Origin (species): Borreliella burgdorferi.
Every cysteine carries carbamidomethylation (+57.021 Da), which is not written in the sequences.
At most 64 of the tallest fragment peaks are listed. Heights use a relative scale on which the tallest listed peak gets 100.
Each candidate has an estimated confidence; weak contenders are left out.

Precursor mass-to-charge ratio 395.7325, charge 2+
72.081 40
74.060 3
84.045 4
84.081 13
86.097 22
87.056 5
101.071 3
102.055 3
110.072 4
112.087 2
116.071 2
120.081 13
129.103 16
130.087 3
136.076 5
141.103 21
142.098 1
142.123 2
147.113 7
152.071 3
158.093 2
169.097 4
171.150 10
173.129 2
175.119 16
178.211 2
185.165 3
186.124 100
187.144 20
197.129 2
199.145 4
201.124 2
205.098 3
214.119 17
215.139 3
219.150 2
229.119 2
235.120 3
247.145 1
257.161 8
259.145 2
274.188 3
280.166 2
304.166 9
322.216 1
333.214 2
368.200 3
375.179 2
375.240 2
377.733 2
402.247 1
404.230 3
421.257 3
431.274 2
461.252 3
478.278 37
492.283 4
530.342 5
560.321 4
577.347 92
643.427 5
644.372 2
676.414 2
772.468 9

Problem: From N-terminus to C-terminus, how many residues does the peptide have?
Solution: The peptide has 7 residues.

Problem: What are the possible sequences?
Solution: KGAGW(ox)KK - highly likely

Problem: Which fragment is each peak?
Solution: y1+ (147.113) | b2+ (186.124) | b3+ (257.161) | b6+ (644.372) | y1-H2O+ (129.103) | y1-NH3+ (130.087) | y4-NH3++ (259.145) | b2-NH3+ (169.097) | imm(K-NH3) (84.081)

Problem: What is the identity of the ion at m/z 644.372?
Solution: The identity of the m/z 644.372 peak is b6+: the first 6 residues (KGAGWK), charge 1+.